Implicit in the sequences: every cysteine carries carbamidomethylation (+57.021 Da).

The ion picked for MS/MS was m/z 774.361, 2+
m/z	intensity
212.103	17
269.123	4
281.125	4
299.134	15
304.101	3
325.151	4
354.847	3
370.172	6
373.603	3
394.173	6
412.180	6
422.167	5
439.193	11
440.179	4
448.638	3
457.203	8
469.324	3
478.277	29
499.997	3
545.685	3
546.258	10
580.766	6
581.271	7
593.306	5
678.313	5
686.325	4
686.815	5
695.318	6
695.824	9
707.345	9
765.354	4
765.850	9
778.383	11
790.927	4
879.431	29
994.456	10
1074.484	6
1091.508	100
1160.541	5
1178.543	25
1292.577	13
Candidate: TGPNSPDTANDGFVR (99%)
PTMs: none
Molecular formula: C64H98N20O25
Calculated monoisotopic mass: 1546.7012 Da
Backbone bonds with an ion: 10 of 14
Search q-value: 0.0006
Observed mass: 1546.707 Da
What each peak is:
  478.28 y4
  593.31 y5 +D
  707.35 y6 +N
  778.38 y7 +A
  879.43 y8 +T
  994.46 y9 +D
  1091.51 y10 +P
  546.26 y10^2
  1178.54 y11 +S
  1292.58 y12 +N
  695.32 y13^2 +P
  370.17 b4
  457.20 b5 +S
  1074.48 y10-NH3
  1160.54 y11-H2O
  580.77 y11-H2O^2
  686.82 y13-NH3^2
  439.19 b5-H2O
  440.18 b5-NH3
  765.35 precursor-H2O^2
  765.85 precursor-NH3^2
  212.10 internal PN
  269.12 internal GPN
  281.13 internal PNS-H2O
  299.13 internal PNS
  581.27 y11-H2O^2+i
  695.82 y13^2+i

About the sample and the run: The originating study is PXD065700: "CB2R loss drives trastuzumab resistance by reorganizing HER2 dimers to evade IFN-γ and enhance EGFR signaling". The sample originates from Homo sapiens. Sample conditions: strain: HEK293T; material: cells; genotype: HER2 and HA-CB2R overexpression. The protease used was trypsin. Fragment spectra were generated by HCD and measured on Q Exactive.